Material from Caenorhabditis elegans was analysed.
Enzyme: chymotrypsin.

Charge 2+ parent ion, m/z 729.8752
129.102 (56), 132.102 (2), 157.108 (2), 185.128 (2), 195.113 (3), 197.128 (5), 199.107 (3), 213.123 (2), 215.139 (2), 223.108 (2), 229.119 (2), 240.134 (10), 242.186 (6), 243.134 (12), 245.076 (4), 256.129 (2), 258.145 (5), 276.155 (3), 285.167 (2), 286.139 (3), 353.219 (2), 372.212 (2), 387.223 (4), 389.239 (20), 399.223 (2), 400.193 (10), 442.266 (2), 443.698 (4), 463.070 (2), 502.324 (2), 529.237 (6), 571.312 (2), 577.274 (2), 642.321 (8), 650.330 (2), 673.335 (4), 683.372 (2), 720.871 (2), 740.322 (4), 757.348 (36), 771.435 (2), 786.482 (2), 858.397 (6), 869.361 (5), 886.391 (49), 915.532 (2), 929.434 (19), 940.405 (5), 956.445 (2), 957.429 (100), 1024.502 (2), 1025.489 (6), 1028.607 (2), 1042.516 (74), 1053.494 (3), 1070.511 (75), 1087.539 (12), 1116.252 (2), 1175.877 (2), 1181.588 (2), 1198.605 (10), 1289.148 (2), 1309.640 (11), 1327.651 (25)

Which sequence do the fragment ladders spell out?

Neutral mass 1457.736 Da (precursor m/z 729.8752, 2+).

y series, read from the C-terminus, starting from water plus a proton (19.018):
y1 132.102: +113.084 = L/I
y3 389.239: +257.137 = possibly E + K, or R + T (order not shown)
y4 502.324: +113.085 = L/I
From the end of the y ladder to the whole peptide (MH+): 956.42 = a stretch of undetermined residues

We read the b series from the N-terminus, starting from a proton (1.007):
b2 285.167: +284.160 = possibly Q + R (order not shown)
b3 400.193: +115.026 = D
b4 529.237: +129.044 = E
b5 642.321: +113.084 = L/I
b6 757.348: +115.027 = D
b7 886.391: +129.043 = E
b8 957.429: +71.038 = A
b9 1070.511: +113.082 = L/I
b10 1198.605: +128.094 = K
b11 1327.651: +129.046 = E
From the final b ion to the whole peptide (MH+ minus water): 113.08 = L/I

That gives [gap 284.160]DELDEALKEL; these steps do not settle the rest. Mass does not tell L from I, so L stands for either.

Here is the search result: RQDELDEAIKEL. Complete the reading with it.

284.160 Da is RQ, whose residues add up to 284.160.
The peptide's calculated mass is 1457.736 Da.

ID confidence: very strong, 99%
Labelled peaks:
- 957.429: b8
- 1070.511: b9
- 1042.516: a9
- 886.391: b7
- 757.348: b6
- 1327.651: b11
- 389.239: y3
- 929.434: a8
- 243.134: y2-H2O
- 1309.640: b11-H2O
- 1198.605: b10
- 400.193: b3
- 240.134: int. KE-H2O
- 642.321: b5
- 529.237: b4
- 242.186: int. IK
- 858.397: a7
- 940.405: b8-NH3
- 258.145: int. KE
- 869.361: b7-NH3
- 740.322: b6-NH3
- 443.698: b7++
- 245.076: int. DE
- 1053.494: b9-NH3
- 720.871: p-H2O++
- 229.119: int. LD
- 442.266: int. EAIK
- 372.212: y3-NH3
- 132.102: y1
- 1181.588: b10-NH3
- 285.167: b2
- 502.324: y4
- 185.128: int. AI